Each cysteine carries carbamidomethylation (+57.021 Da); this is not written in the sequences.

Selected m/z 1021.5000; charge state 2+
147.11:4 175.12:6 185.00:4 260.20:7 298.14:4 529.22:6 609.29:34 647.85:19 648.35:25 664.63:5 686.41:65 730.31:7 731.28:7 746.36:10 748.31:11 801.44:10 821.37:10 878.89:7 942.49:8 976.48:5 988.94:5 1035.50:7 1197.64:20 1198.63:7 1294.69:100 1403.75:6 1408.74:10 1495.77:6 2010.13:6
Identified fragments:
147.11 y(1)
260.20 y(2)
686.41 y(6)
801.44 y(7)
1197.64 y(11)
1294.69 y(12)
647.85 y(12)++
1408.74 y(13)
1495.77 y(14)
748.31 b(8)
529.22 b(6)-H2O
731.28 b(8)-NH3
298.14 internal-PAE
609.29 internal-PPAEVD
Proposed sequence: VN[Deamidated]SASSSNPPAEVDPDTILK (90%)
Taxon: Homo sapiens

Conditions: Species of origin: Homo sapiens. Experimental condition: material: erythroid cells differentiated from umbilical cord blood; fraction: SCX fraction 1; method: label-free, Q Exactive. Enzyme used for proteolysis: trypsin. Dissociation method: HCD.